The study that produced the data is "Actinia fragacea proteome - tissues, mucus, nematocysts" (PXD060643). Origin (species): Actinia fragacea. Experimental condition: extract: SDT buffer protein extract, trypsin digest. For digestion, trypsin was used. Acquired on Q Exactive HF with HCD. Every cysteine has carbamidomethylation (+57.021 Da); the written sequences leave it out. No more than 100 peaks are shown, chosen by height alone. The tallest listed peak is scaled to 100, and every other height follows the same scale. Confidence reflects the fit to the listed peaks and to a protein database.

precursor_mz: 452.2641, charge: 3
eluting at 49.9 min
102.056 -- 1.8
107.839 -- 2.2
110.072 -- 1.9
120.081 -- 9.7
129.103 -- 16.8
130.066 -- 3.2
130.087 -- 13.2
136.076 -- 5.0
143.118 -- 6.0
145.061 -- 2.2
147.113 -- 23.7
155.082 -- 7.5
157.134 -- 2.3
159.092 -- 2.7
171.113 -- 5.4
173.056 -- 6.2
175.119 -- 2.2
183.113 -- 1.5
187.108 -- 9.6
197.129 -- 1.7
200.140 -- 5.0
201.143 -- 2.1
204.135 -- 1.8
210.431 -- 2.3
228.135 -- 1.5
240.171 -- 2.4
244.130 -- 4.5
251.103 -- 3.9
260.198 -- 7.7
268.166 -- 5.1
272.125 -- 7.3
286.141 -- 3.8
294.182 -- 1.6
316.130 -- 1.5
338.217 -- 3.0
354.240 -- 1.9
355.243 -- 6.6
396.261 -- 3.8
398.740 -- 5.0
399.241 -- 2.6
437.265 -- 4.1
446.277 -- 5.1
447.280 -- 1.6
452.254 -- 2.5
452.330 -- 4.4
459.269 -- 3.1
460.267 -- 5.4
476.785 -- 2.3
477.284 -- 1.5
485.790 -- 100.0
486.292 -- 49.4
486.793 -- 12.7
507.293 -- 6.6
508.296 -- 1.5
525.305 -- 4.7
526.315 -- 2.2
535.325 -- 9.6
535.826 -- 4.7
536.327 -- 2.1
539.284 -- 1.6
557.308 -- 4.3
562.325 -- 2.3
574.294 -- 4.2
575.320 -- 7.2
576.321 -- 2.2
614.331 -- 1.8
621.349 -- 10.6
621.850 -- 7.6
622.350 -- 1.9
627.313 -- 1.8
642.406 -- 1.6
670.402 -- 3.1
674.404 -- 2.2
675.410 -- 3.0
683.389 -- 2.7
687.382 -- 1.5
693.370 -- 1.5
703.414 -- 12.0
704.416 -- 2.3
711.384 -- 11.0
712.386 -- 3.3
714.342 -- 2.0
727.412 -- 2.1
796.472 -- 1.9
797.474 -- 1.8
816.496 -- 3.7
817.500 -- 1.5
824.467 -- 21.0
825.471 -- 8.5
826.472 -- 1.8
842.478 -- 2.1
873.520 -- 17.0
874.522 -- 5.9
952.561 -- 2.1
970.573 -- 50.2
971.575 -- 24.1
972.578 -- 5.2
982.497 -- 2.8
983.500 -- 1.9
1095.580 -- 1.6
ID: VGDIPGIKEWIK (0.99)
Calculated mass: 1353.7656 Da | Share of listed intensity explained: 68% | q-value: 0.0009 | Protein: glutathione transferase (LOC116290130, A0A6P8HD41) | Position in protein: 140-151 | Precursor neutral mass: 1353.770 Da | Order not shown by the fragments: V1-D3
Annotated peaks: 102.06 [Imm-E]; 129.10 [a2]; 130.09 [y1-NH3]; 143.12 [internal GI-CO]; 145.06 [internal GD-CO]; 147.11 [y1]; 155.08 [internal PG]; 159.09 [Imm-W]; 171.11 [internal GI]; 173.06 [internal GD]; 244.13 [a3]; 260.20 [y2]; 268.17 [internal IPG]; 272.13 [b3]; 286.14 [internal GDI]; 316.13 [internal EW]; 396.26 [internal PGIK]; 437.27 [y7 2+]; 446.28 [y3]; 447.28 [y3 iso1]; 476.79 [y8-H2O 2+]; 477.28 [y8-H2O 2+ iso1]; 485.79 [y8 2+]; 486.29 [y8 2+ iso1]; 486.79 [y8 2+ iso2]; 525.31 [internal PGIKE]; 539.28 [b6]; 557.31 [y4-H2O]; 575.32 [y4]; 576.32 [y4 iso1]; 703.41 [y5]; 704.42 [y5 iso1]; 711.38 [internal PGIKEW]; 712.39 [internal PGIKEW iso1]; 816.50 [y6]; 817.50 [y6 iso1]; 873.52 [y7]; 874.52 [y7 iso1]; 952.56 [y8-H2O]; 970.57 [y8]; 971.58 [y8 iso1]; 972.58 [y8 iso2]; 1095.58 [b10]